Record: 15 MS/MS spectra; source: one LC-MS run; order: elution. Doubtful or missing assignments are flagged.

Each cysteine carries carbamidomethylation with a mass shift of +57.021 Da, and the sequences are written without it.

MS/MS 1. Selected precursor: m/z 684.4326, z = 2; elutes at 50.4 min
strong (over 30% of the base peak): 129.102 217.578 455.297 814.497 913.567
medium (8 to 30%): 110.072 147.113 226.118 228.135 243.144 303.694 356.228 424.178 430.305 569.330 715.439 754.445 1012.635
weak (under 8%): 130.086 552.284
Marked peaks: y1-H2O at 129.102 | y1-NH3 at 130.086 | y1 at 147.113 | b2 at 228.135 | int NK at 243.144 | b3 at 356.228 | y4 at 430.305 | b4 at 455.297 | y7 at 715.439 | y8 at 814.497 | y9 at 913.567 | y10 at 1012.635
Proposed sequence: INKVVVEGVAIVK
ID confidence: 99%
Bonds covered: 7 of 12
Taxon: Streptococcus mutans

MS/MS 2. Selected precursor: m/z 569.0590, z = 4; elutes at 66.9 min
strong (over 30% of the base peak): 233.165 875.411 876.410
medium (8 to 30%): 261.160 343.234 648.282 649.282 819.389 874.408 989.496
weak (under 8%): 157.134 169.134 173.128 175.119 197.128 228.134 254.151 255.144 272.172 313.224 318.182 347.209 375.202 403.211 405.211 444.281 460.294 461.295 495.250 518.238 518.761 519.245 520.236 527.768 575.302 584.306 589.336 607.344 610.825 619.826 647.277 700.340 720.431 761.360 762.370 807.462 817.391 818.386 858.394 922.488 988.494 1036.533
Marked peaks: y3 at 343.234 | y4 at 444.281 | b10-H2O²⁺ at 518.761 | b10²⁺ at 527.768 | b11-H2O²⁺ at 575.302 | b11²⁺ at 584.306 | y5-H2O at 589.336 | y5 at 607.344 | b12-H2O²⁺ at 610.825 | b12²⁺ at 619.826 | b6 at 700.340 | y6 at 720.431 | y7 at 807.462 | y8 at 922.488
Proposed sequence: NKRDDAPVGTLAIDSIYTPVK
ID confidence: 90%
Bonds covered: 10 of 20
Taxon: Streptococcus mutans
Likely interfering peptide: FLGGIEDMPR (2+), giving y1 at 175.119 | b2 at 261.160 | y2 at 272.172 | b3 at 318.182 | b4 at 375.202 | y3 at 403.211 | y4 at 518.238 | y5 at 647.277 | y7 at 817.391 | y8 at 874.408

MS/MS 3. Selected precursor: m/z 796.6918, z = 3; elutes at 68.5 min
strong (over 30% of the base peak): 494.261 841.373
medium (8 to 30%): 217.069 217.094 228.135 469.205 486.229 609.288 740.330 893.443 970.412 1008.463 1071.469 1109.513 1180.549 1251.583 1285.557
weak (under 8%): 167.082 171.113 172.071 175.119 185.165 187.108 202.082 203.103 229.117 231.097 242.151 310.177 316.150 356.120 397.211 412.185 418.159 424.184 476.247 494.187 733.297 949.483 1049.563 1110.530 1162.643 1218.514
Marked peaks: b2 at 172.071 | int NS at 202.082 | int TE-CO at 203.103 | int NI at 228.135 | int ID at 229.117 | int TE at 231.097 | y2 at 310.177 | int DSI at 316.150 | b4-NH3 at 356.120 | y3 at 397.211 | y7-H2O²⁺ at 412.185 | b5-NH3 at 469.205 | y4-H2O at 476.247 | b5 at 486.229 | y4 at 494.261 | y5 at 609.288 | y6 at 740.330 | y7 at 841.373 | y8 at 970.412 | y19²⁺ at 1008.463 | y9 at 1071.469 | b13 at 1218.514 | y11 at 1285.557
Proposed sequence: GNSNISTGGDSIDVTETMDPSYK
ID confidence: 99%
Bonds covered: 13 of 22
Taxon: Streptococcus mutans

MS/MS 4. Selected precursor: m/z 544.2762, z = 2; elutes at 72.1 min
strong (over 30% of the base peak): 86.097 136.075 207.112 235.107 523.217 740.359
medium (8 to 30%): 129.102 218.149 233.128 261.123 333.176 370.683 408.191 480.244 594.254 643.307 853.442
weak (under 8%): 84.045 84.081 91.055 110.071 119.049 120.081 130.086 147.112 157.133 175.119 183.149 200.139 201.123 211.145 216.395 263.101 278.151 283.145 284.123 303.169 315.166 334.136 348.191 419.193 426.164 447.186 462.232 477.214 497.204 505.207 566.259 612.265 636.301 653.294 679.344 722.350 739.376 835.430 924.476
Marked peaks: imm. K-NH3 at 84.081 | imm. L/I at 86.097 | imm. F at 120.081 | y1-H2O at 129.102 | y1-NH3 at 130.086 | imm. Y at 136.075 | y1 at 147.112 | y3 at 348.191 | y4 at 462.232 | b6-H2O at 722.350 | b6 at 740.359
Proposed sequence: TIYTFNNSK
ID confidence: 80%

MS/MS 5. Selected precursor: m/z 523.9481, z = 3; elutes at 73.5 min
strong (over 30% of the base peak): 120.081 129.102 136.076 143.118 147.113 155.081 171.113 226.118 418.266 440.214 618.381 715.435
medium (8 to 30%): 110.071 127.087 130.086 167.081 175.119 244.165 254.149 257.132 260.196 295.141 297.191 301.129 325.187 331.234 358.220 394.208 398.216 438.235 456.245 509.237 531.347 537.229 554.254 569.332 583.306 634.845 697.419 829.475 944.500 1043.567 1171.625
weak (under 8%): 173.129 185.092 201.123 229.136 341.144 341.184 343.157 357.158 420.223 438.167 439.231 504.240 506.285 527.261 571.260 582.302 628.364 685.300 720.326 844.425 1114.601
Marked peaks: int PG-CO at 127.087 | y1-H2O at 129.102 | y1-NH3 at 130.086 | a2 at 143.118 | y1 at 147.113 | int PG at 155.081 | int PS-H2O at 167.081 | b2 at 171.113 | int PS at 185.092 | y4-NH3²⁺ at 201.123 | int PGA at 226.118 | y2 at 260.196 | int PGAV at 325.187 | y3 at 331.234 | int GAVD at 343.157 | int MPGA at 357.158 | y7²⁺ at 358.220 | y4 at 418.266 | int PGAVD at 440.214 | int PSLSA at 456.245 | b6 at 527.261 | y5 at 531.347 | int PGAVDN at 554.254 | y6 at 618.381 | y13²⁺ at 634.845 | y7-H2O at 697.419 | y7 at 715.435 | y8 at 829.475 | y9 at 944.500 | y10 at 1043.567 | y11 at 1114.601 | y12 at 1171.625
Proposed sequence: GLMPGAVDNPSLSAIK
ID confidence: 99%
Bonds covered: 14 of 15
Taxon: Streptococcus mutans

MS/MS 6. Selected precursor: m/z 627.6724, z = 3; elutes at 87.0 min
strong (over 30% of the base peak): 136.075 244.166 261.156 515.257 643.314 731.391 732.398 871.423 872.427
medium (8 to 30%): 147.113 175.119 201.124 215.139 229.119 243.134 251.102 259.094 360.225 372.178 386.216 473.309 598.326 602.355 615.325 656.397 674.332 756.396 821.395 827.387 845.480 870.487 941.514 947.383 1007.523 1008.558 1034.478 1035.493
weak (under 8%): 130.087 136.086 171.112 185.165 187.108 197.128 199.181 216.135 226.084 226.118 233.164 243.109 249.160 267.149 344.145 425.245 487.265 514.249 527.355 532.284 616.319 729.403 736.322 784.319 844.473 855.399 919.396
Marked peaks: y1-NH3 at 130.087 | y1 at 147.113 | a2 at 199.181 | y2 at 244.166 | y5 at 527.355 | b5 at 598.326 | y6 at 656.397 | b7 at 827.387 | y8 at 870.487 | y9 at 941.514
Proposed sequence: ILENQNDLADVEVALPK
ID confidence: 90%
Bonds covered: 8 of 16
Taxon: Streptococcus mutans
Likely interfering peptide: RSAAEQIDYIEELVNK (3+), giving y2 at 261.156 | y3 at 360.225 | b4 at 386.216 | y4 at 473.309 | b5 at 515.257 | b6 at 643.314 | y6 at 731.391 | b7 at 756.396 | y7 at 844.473 | b8 at 871.423

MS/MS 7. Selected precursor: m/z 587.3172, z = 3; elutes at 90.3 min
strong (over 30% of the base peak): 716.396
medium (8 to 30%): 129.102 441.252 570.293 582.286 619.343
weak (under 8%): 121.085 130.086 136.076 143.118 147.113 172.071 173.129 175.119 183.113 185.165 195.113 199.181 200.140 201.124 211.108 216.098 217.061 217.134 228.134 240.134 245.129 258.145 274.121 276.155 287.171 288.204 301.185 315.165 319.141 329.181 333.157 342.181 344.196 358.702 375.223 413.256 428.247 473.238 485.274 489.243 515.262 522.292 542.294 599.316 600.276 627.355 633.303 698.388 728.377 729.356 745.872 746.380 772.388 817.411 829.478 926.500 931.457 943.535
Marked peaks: y1-H2O at 129.102 | y1-NH3 at 130.086 | y1 at 147.113 | int GN at 172.071 | a2 at 173.129 | b2-H2O at 183.113 | int PP at 195.113 | int NI-CO at 200.140 | b2 at 201.124 | int SGA at 216.098 | int PF-CO at 217.134 | int NI at 228.134 | b3-H2O at 240.134 | int PF at 245.129 | b3 at 258.145 | y2 at 276.155 | a4 at 301.185 | int SGAV at 315.165 | int GNF at 319.141 | b4 at 329.181 | int NFA at 333.157 | int PPF at 342.181 | int PFV at 344.196 | y6²⁺ at 358.702 | y3 at 375.223 | b5 at 428.247 | int PPFV at 441.252 | int PFVE at 473.238 | b6 at 485.274 | y4 at 522.292 | int PPFVE at 570.293 | b7-NH3 at 582.286 | b7 at 599.316 | y5 at 619.343 | y6-H2O at 698.388 | y6 at 716.396 | b8-H2O at 728.377 | b8-NH3 at 729.356 | b8 at 746.380 | b9 at 817.411 | y7 at 829.478 | y8-NH3 at 926.500 | b10 at 931.457 | y8 at 943.535
Proposed sequence: ISGAVGNFANIPPFVEK
ID confidence: 99%
Bonds covered: 15 of 16
Taxon: Streptococcus mutans

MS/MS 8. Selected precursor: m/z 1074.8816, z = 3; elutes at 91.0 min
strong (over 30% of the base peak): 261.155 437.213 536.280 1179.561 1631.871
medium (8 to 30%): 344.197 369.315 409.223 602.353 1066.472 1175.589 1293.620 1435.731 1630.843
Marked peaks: y2 at 261.155 | int PVF at 344.197 | b4 at 437.213 | b5 at 536.280 | y5 at 602.353 | b10 at 1066.472 | b11 at 1179.561 | y15 at 1630.843
Proposed sequence: GEIHVETGDQIIYHPVFISDSPSVLEVNK
ID confidence: 90%
Bonds covered: 7 of 28

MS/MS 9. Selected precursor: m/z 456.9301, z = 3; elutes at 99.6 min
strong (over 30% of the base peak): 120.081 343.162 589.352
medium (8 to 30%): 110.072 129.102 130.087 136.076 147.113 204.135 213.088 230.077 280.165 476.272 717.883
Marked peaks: y1-H2O at 129.102 | y1-NH3 at 130.087 | y1 at 147.113 | b2 at 230.077 | b3 at 343.162 | y4 at 476.272 | y5 at 589.352
Proposed sequence: NDLIPNLLETVK
ID confidence: 90%
Bonds covered: 5 of 11
Taxon: Streptococcus mutans

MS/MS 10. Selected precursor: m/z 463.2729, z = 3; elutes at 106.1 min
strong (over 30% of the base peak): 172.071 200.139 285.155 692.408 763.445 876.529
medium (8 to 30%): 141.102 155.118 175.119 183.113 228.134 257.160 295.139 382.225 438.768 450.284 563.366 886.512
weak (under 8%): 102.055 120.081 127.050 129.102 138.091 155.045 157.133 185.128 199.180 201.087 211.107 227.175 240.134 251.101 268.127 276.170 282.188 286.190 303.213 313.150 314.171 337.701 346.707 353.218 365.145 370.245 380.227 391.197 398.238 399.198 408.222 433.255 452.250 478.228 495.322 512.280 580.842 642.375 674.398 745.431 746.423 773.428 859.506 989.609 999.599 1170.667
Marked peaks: imm. E at 102.055 | imm. F at 120.081 | int IA-CO at 157.133 | int GN at 172.071 | y1 at 175.119 | int IA at 185.128 | int II-CO at 199.180 | a2 at 200.139 | int AE at 201.087 | b2-NH3 at 211.107 | int II at 227.175 | b2 at 228.134 | a3 at 257.160 | b3-NH3 at 268.127 | int FK at 276.170 | y4²⁺ at 282.188 | b3 at 285.155 | y2-NH3 at 286.190 | y2 at 303.213 | int IAE at 314.171 | y5-H2O²⁺ at 337.701 | y5²⁺ at 346.707 | y6²⁺ at 382.225 | int LGNI at 398.238 | b4 at 399.198 | y3-NH3 at 433.255 | y7²⁺ at 438.768 | y3 at 450.284 | b5 at 512.280 | y4 at 563.366 | y10²⁺ at 580.842 | y5-H2O at 674.398 | y5 at 692.408 | y6-H2O at 745.431 | y6-NH3 at 746.423 | y6 at 763.445 | y7-NH3 at 859.506 | y7 at 876.529 | y8 at 989.609
Proposed sequence: NLGNIIAEIFKR
ID confidence: 99%
Bonds covered: 10 of 11
Taxon: Streptococcus mutans

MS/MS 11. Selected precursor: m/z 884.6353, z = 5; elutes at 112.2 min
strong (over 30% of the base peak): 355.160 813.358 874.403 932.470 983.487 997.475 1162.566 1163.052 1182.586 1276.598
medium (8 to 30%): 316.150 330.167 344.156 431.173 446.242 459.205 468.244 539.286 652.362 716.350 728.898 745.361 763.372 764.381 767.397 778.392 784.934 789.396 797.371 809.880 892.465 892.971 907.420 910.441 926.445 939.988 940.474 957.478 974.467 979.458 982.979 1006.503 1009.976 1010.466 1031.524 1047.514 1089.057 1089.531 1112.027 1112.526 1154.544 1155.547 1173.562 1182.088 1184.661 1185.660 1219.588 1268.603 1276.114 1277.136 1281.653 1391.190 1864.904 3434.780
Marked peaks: int IDS at 316.150 | b3 at 330.167 | int TQN at 344.156 | int EPQ at 355.160 | int DSLD at 431.173 | b4 at 459.205 | int PQEL at 468.244 | int PQELAI at 652.362 | y13²⁺ at 763.372 | y7 at 778.392 | b7 at 813.358 | y8 at 907.420 | b8 at 926.445 | y16²⁺ at 932.470 | y17-NH3²⁺ at 974.467 | b9-H2O at 979.458 | y17²⁺ at 982.979 | y17²⁺ 13C at 983.487 | b9 at 997.475 | y9 at 1006.503 | y18²⁺ at 1047.514 | y19²⁺ at 1112.027 | y19²⁺ 13C at 1112.526 | y20²⁺ at 1162.566 | y22²⁺ at 1276.114 | y11 at 1281.653 | b33²⁺ at 1864.904
Proposed sequence: SIEEPQELAIDSLDVTQNITEETPQIEDFKVESEEASKK
ID confidence: 90%
Bonds covered: 17 of 38
Taxon: Streptococcus mutans

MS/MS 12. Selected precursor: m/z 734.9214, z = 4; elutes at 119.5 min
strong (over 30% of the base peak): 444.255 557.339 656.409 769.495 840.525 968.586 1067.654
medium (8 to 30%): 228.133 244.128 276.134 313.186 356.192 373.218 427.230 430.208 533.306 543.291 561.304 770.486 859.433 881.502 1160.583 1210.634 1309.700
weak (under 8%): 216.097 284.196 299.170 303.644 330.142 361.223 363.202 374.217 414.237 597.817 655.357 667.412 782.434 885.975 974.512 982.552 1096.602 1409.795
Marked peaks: int TN at 216.097 | int LN at 228.133 | b3 at 244.128 | int AFG at 276.134 | int ALV at 284.196 | int VQA at 299.170 | int NVV at 313.186 | int TNN at 330.142 | y3-NH3 at 356.192 | y3 at 373.218 | y4-NH3 at 427.230 | b5-H2O at 430.208 | y4 at 444.255 | a6 at 533.306 | b6-H2O at 543.291 | y5 at 557.339 | b6 at 561.304 | y6 at 656.409 | int PTLNKI at 667.412 | y7 at 769.495 | y8 at 840.525 | b17²⁺ at 885.975 | y9 at 968.586 | y10 at 1067.654 | b11-H2O at 1096.602 | y27-NH3²⁺ at 1409.795
Proposed sequence: TAAFGLPTLNKIDVTNNVVQALVIAPTR
ID confidence: 90%
Bonds covered: 11 of 27
Taxon: Streptococcus mutans

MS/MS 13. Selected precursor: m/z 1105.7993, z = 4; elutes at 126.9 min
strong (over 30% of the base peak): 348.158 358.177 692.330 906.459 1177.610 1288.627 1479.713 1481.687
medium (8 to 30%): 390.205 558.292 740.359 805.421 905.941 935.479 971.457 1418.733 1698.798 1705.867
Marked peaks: b3 at 348.158 | int M[Oxidation]PI at 358.177 | b5 at 558.292 | y13²⁺ at 740.359 | y16²⁺ at 905.941 | y13 at 1479.713
Proposed sequence: TVM[Oxidation]PIPEGNITDKDVDNVLANLDEIFAPGQLNHSDQINEK
ID confidence: 60%

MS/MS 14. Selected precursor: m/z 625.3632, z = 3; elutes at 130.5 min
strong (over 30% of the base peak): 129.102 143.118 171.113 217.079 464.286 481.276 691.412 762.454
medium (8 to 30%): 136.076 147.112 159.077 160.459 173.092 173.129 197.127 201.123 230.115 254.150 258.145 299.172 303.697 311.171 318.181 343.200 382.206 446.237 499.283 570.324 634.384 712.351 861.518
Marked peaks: y1-H2O at 129.102 | a2 at 143.118 | y1 at 147.112 | int TG at 159.077 | b2 at 171.113 | int AT at 173.092 | int TV-CO at 173.129 | int TV at 201.123 | int ATG at 230.115 | int TGV at 258.145 | int VAGA at 299.172 | int AVF at 318.181 | b4 at 343.200 | b5-H2O at 382.206 | y4 at 464.286 | b6-H2O at 481.276 | b6 at 499.283 | y6 at 634.384 | y7 at 691.412 | y8 at 762.454 | y9 at 861.518
Proposed sequence: GLATGVIGTAATVAGAVFAVK
ID confidence: 90%
Bonds covered: 9 of 20
Taxon: Streptococcus mutans

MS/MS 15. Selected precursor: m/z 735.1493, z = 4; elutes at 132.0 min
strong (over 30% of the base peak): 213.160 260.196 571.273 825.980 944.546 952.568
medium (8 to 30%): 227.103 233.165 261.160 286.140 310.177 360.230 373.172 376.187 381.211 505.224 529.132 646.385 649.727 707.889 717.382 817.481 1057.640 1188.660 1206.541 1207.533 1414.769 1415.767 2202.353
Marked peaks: b2 at 213.160 | y2 at 260.196 | int PTS at 286.140 | b3 at 360.230 | int SGLD at 373.172 | int FLD at 376.187 | int PTSGLD at 571.273 | b6 at 717.382 | y15²⁺ at 825.980 | y8 at 952.568
Proposed sequence: VLFLDEPTSGLDPATSQTIHSLILELK
ID confidence: 60%

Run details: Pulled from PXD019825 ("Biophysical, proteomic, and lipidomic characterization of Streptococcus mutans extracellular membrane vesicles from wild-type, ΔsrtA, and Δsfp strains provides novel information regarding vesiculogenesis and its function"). The sample is from Streptococcus mutans serotype C. The sample: material: cytoplasmic membrane; medium: Terleckyj defined medium; genotype: srtA deletion. Protease used: trypsin. The data come from Q Exactive HF.